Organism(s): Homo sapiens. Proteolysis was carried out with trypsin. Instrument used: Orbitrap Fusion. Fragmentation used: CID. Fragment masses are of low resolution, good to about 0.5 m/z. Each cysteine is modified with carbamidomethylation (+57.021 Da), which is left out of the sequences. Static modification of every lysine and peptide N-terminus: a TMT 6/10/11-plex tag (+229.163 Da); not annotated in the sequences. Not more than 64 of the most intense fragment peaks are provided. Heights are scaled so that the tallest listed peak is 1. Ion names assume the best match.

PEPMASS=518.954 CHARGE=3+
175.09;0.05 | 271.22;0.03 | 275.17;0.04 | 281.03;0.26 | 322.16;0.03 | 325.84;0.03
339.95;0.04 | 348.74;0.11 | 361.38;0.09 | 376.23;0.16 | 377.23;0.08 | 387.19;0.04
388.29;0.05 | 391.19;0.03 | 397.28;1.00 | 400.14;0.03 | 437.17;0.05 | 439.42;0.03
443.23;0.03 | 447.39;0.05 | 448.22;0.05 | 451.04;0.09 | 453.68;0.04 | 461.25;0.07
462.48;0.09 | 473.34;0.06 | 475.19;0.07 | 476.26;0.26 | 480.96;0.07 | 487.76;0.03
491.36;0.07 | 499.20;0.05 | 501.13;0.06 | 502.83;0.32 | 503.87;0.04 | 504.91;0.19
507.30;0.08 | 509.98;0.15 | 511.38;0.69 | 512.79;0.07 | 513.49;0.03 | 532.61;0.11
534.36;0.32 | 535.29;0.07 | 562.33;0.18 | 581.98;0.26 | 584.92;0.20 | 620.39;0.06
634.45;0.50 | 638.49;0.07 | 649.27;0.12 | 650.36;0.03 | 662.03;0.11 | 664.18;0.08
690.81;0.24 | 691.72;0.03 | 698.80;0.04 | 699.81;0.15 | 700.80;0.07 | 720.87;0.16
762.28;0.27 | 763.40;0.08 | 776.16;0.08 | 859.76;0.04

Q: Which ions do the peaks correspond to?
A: y1 (175.09), y3 (387.19), y4 (534.36), y5 (649.27), y6 (762.28), y9++ (581.98), b4++ (397.28), b5++ (453.68), b6++ (511.38), b7++ (584.92), b8++ (634.45), b9++ (690.81), y4 M+1 (535.29), y6 M+1 (763.40)

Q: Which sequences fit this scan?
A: YREDLDFVLR (prob. 0.99)

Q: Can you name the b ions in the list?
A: b4, b5, b6, b7, b8 and b9.

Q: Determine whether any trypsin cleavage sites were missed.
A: 1 left uncut: after R2.